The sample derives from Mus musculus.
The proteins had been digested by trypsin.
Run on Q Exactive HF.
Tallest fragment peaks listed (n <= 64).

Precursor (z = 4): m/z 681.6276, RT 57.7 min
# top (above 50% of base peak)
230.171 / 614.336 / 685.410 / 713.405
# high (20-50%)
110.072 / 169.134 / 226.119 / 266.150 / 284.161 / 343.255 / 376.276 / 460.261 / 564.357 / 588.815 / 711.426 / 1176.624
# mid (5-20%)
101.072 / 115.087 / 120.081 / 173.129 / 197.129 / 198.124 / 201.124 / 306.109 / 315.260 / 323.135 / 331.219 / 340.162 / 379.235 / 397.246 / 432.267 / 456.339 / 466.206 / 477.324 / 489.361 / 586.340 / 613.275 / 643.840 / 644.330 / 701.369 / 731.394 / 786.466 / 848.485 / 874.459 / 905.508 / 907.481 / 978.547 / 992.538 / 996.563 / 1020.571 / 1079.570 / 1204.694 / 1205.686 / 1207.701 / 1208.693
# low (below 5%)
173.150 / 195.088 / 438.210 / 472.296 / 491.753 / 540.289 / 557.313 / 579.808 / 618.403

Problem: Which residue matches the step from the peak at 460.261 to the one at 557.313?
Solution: It works out to 97.052, which fits proline (P) (residue mass 97.053).

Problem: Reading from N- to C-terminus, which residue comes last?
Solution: The residue is lysine (K).

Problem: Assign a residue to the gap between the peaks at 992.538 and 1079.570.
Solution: The difference is 87.032, which corresponds to serine (S), residue mass 87.032.

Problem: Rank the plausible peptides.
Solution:
  [TMT6plex]-TEPGVPVSLVNPQPSSGHFSTK[TMT6plex] [99%]

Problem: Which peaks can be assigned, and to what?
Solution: b5 = 713.405, tag ion = 230.171, b4 = 614.336, a5 = 685.410, int. PVS-H2O = 266.150, y3 = 564.357, b2 = 460.261, y4 = 711.426, y9^2 = 588.815, y1 = 376.276, y9 = 1176.624, int. VP-CO = 169.134, immonium H = 110.072, int. PQ = 226.119, int. PVS = 284.161, int. VP = 197.129, y2 = 477.324, b8-H2O = 978.547, b1 = 331.219, int. SL = 201.124, int. SL-CO = 173.129, int. PSSGH = 466.206, y5 = 848.485, y10-NH3^2 = 644.330, a4 = 586.340, int. PSSGHF = 613.275, y6 = 905.508, b8 = 996.563, y11^2 = 701.369, immonium Q = 101.072, int. PQ-CO = 198.124, a2 = 432.267, y8 = 1079.570, y7 = 992.538, y10-H2O^2 = 643.840, int. NPQ = 340.162, immonium F = 120.081, int. PVSL = 397.246, y8^2 = 540.289, y9-H2O^2 = 579.808, int. GH = 195.088, b3 = 557.313